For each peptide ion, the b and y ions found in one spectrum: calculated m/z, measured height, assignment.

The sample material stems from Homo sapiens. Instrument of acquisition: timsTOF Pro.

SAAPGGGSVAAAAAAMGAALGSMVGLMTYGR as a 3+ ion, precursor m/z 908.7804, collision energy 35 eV
557.773=47 = y10^2+
678.344=18 = y13^2+
713.863=100 = y14^2+
843.412=36 = y17^2+
897.442=50 = b12
914.449=67 = y19^2+
1021.005=36 = y22^2+
1110.554=18 = b15

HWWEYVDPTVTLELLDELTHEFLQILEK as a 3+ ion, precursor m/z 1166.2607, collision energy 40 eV
324.146=66 = b2
502.324=45 = y4
510.225=78 = b3
639.267=50 = b4
685.888=100 = y11^2+
1156.636=79 = y9
1587.318=77 = y26^2+

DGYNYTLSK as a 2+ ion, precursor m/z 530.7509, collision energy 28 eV
234.145=23 = y2
336.119=16 = b3
347.229=5 = y3
448.277=28 = y4
450.162=12 = b4
611.340=33 = y5
613.225=5 = b5
714.273=12 = b6
725.383=100 = y6
827.357=4 = b7
888.446=33 = y7
914.389=4 = b8
945.468=5 = y8

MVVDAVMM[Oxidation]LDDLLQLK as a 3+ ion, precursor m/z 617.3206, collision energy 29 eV
231.116=92 = b2
260.197=97 = y2
330.185=77 = b3
388.255=70 = y3
445.212=100 = b4
501.340=41 = y4
516.249=92 = b5
552.802=70 = y9^2+
615.317=84 = b6
618.322=72 = y10^2+
729.451=65 = y6
746.358=50 = b7
844.477=46 = y7
893.393=62 = b8
957.562=42 = y8
1104.597=80 = y9

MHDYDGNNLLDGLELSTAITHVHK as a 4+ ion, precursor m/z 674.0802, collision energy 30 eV
269.107=42 = b2
284.172=26 = y2
383.240=28 = y3
384.134=14 = b3
403.238=16 = y7^2+
417.148=21 = b7^2+
453.761=19 = y8^2+
474.169=55 = b8^2+
497.277=29 = y9^2+
520.299=9 = y4
530.711=28 = b9^2+
547.197=17 = b4
553.819=34 = y10^2+
587.253=21 = b10^2+
618.341=30 = y11^2+
621.347=16 = y5
644.767=12 = b11^2+
662.224=37 = b5
674.883=26 = y12^2+
703.394=50 = y13^2+
719.245=35 = b6
734.431=25 = y6
760.907=100 = y14^2+
794.341=19 = b14^2+
805.468=15 = y7
817.449=52 = y15^2+
833.288=82 = b7
850.883=28 = b15^2+
873.991=25 = y16^2+
906.516=28 = y8
947.331=25 = b8
988.034=15 = y18^2+
993.548=12 = y9
1016.545=16 = y19^2+
1060.415=31 = b9
1074.058=14 = y20^2+
1106.632=19 = y10
1173.499=11 = b10
1235.674=14 = y11
1288.526=5 = b11

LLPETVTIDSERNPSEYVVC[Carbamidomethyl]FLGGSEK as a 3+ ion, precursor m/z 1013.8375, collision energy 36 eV
227.175=34 = b2
453.271=55 = b4
477.230=55 = y5
554.318=43 = b5
590.314=16 = y6
629.810=80 = y11^2+
653.387=36 = b6
754.435=21 = b7
786.374=62 = y14^2+
897.413=17 = y8
982.546=31 = b9
996.482=42 = y9
1022.515=100 = b18^2+
1029.484=49 = y18^2+
1072.050=48 = b19^2+
1086.997=64 = y19^2+
1095.550=6 = y10
1152.065=88 = b20^2+
1225.599=45 = b21^2+
1358.642=51 = y24^2+
1407.169=63 = y25^2+

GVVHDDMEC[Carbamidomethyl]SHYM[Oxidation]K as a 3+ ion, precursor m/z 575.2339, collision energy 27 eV
256.166=73 = b3
294.148=14 = y2
393.224=23 = b4
442.184=33 = b8^2+
457.212=100 = y3
508.251=43 = b5
551.212=24 = y8^2+
594.270=21 = y4
623.278=39 = b6
634.245=52 = b11^2+
666.239=27 = y10^2+
681.302=22 = y5
715.777=22 = b12^2+
734.768=66 = y11^2+
754.319=18 = b7
784.302=43 = y12^2+
789.294=9 = b13^2+
841.333=14 = y6
883.361=48 = b8
970.376=36 = y7
1101.416=20 = y8

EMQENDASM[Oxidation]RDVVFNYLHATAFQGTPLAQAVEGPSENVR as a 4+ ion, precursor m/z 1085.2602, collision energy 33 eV
388.230=44 = y3
493.749=98 = y9^2+
701.358=56 = y6
733.884=100 = y14^2+
758.379=61 = y7
887.422=90 = y8
986.490=85 = y9
1057.527=8 = y10
1185.586=73 = y11
1357.602=49 = b23^2+

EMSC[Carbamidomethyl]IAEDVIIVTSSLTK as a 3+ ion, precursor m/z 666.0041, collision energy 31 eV
368.216=67 = y7^2+
424.758=93 = y8^2+
448.277=55 = y4
508.153=6 = b4
535.309=46 = y5
621.237=44 = b5
636.356=66 = y6
692.274=36 = b6
735.425=100 = y7
821.317=15 = b7
848.509=48 = y8
936.344=23 = b8
961.593=67 = y9
1035.412=46 = b9
1060.661=12 = y10
1148.496=29 = b10